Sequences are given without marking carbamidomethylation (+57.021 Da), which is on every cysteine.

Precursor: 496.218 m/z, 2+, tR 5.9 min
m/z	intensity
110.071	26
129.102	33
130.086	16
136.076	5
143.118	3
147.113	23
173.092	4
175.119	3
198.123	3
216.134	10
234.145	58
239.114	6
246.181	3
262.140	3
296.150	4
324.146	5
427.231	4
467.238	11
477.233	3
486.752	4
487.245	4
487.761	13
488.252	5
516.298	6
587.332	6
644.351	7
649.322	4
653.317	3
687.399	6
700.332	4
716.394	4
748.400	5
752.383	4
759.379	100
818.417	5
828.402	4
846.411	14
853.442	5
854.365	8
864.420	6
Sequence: HWNEYDK, high, 98%
Elemental formula: C45H58N12O14 | Intensity explained: 28% | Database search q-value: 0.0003 | Residues whose order the peaks leave open: N3-Y5
Interpreted peaks: 129.102 = y1-H2O+, 110.071 = Imm-H, 147.113 = y1+, 130.086 = y1-NH3+, 854.365 = y6+, 324.146 = b2+, 136.076 = Imm-Y, 296.150 = a2+, 262.140 = y2+

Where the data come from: Sample source (organism): Scophthalmus maximus. Sample details: material: liver lipid droplets; time: 48 hours post-injection; treatment: PBS injection (control). Proteolytic enzyme: trypsin. The instrument was Q Exactive HF, and the fragmentation method was HCD.